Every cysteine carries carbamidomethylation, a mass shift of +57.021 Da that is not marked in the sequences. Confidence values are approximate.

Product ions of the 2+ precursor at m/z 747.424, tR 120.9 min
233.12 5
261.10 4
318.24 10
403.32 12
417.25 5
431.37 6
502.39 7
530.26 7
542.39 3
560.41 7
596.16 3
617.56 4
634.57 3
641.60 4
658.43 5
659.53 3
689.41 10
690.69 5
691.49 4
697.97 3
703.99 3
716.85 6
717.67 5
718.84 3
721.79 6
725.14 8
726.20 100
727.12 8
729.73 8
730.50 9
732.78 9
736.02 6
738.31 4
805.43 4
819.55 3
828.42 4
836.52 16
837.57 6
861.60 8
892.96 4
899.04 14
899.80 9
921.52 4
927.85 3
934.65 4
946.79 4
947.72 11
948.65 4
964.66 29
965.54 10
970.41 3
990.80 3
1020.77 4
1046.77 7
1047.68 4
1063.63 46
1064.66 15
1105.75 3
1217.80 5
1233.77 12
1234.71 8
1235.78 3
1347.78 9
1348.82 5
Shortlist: {"LFGIVQFEK[+43.0058]ELK": "90%"}
Modified residues: carbamylation on K9
Chemical formula: C71H112N16O19
Theoretical neutral mass: 1492.8290 Da
Bonds covered: 10 of 11
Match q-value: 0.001
Protein: Carbamoyl phosphate synthase pyrimidine-specific large chain (pyrAB, P25994)
Position in protein: 462-473
Protein's organism: Bacillus subtilis
Stretches of unproven order: L1-F2
Peak assignments:
ion	m/z
y4+	560.41
y5+	689.41
y6+	836.52
y7+	964.66
y8+	1063.63
y10+	1233.77
y10++	617.56
b2+	261.10
b3+	318.24
b4+	431.37
b5+	530.26
b6+	658.43
b7+	805.43
b8+	934.65
b9+	1105.75
b10+	1234.71
b11+	1347.78
y4-H2O+	542.39
y6-NH3+	819.55
b10-NH3+	1217.80
a2+	233.12
a4+	403.32
a5+	502.39
y6+ M+1	837.57
y7+ M+1	965.54
y8+ M+1	1064.66
b10+ M+1	1235.78
b11+ M+1	1348.82

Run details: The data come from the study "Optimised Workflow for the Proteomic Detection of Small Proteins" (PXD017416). The sample was sourced from Bacillus subtilis subsp. subtilis str. 168. Sample conditions: strain: 168 trp+; material: cells; extract: Lys-C digest; method: LTQ Orbitrap Elite, CID. Which fragmentation method? CID. Fragments were measured at unit resolution, so match them within 0.5 m/z.